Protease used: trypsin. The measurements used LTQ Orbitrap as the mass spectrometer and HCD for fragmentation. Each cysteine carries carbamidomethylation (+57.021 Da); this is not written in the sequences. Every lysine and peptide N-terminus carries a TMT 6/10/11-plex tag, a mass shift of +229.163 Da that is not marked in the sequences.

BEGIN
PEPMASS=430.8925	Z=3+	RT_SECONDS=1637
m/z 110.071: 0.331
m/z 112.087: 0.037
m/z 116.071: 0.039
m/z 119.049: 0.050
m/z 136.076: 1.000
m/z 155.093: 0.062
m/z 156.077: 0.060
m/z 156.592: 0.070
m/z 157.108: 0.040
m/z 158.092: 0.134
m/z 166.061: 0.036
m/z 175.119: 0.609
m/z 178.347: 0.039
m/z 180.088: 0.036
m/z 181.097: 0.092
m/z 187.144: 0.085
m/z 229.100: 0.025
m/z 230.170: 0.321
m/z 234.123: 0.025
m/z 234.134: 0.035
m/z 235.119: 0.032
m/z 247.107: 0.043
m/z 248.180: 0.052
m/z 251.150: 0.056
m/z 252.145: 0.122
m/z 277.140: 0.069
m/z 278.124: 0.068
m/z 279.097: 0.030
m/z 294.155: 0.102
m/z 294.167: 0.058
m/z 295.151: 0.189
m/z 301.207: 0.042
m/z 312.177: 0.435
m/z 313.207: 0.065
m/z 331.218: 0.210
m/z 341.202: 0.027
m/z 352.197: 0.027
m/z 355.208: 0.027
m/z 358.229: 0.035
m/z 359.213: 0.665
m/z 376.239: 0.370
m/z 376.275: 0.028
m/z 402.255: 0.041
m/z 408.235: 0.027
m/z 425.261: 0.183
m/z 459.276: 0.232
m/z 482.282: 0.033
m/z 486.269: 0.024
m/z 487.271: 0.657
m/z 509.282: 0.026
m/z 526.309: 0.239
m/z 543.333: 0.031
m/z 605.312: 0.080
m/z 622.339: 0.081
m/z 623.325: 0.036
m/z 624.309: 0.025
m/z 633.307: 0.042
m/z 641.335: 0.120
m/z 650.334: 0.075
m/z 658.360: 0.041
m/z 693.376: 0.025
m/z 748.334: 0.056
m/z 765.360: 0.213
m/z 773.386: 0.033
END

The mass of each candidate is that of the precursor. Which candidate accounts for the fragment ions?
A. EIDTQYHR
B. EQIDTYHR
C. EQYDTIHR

Option C.

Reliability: 0.99
Fragment matches: 110.071 = imm(H), 112.087 = imm(R-NH3), 136.076 = imm(Y), 156.592 = y2^2+, 157.108 = y1-H2O, 158.092 = y1-NH3, 175.119 = y1, 230.170 = intact tag, 251.150 = int(IH), 279.097 = int(YD), 294.167 = y2-H2O, 295.151 = y2-NH3, 312.177 = y2, 331.218 = a1, 352.197 = int(TIH), 359.213 = b1, 408.235 = y3-NH3, 425.261 = y3, 459.276 = a2, 487.271 = b2, 509.282 = y4-NH3, 526.309 = y4, 622.339 = a3, 623.325 = y5-H2O, 624.309 = y5-NH3, 633.307 = b3-NH3, 641.335 = y5, 650.334 = b3, 748.334 = b4-NH3, 765.360 = b4